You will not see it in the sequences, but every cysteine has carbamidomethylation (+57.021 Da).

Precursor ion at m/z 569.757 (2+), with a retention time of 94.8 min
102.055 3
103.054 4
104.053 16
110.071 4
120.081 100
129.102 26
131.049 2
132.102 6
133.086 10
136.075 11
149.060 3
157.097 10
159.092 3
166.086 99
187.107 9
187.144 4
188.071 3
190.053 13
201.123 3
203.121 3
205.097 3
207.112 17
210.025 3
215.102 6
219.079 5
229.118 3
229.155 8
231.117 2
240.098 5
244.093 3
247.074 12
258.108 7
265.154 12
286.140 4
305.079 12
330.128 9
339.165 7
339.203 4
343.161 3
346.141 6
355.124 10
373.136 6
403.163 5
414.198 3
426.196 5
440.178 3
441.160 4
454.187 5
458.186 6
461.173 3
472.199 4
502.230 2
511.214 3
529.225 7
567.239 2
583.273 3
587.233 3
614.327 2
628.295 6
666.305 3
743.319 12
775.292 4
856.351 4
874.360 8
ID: GVEQDVDMVF
Reliability: 0.99
Formula: C49H75N11O18S
Explained intensity: 72%
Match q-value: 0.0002
Protein match: Pyruvate kinase PKM (PKM, P14618)
Location: 232-241
Taxon: Homo sapiens
Observed mass: 1137.499 Da
Identified fragments: imm F (120.081), y1+ (166.086), a2+ (129.102), imm M (104.053), b7+ (743.319), y2+ (265.154), int(DM) (247.074), b2+ (157.097), int(EQD-H2O) (355.124), int(DVD) (330.128), int(DV-CO) (187.107), b8+ (874.360), b5+ (529.225), int(EQ) (258.108), int(EQD) (373.136), int(DV) (215.102), b6+ (628.295), int(VDM) (346.141), int(QDVD) (458.186), int(DM-CO) (219.079), int(EQ-H2O) (240.098), b3+ (286.140), b8-H2O+ (856.351), int(VEQD) (472.199), int(QD) (244.093), int(MV-CO) (203.121), imm E (102.055), int(DVDM) (461.173), b4+ (414.198), int(VE) (229.118), int(VE-CO) (201.123), int(QDV) (343.161), int(MV) (231.117)

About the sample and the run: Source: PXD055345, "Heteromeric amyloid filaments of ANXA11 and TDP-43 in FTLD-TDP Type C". The sample was taken from Homo sapiens. Sample conditions: material: prefrontal cortex, sarkosyl-insoluble filament extract; clinical group: FTLD-TDP type C; extract: sarkosyl-insoluble, chymotrypsin digest; fraction: 1. Digestion was done with chymotrypsin. Acquisition: HCD on Q Exactive Plus.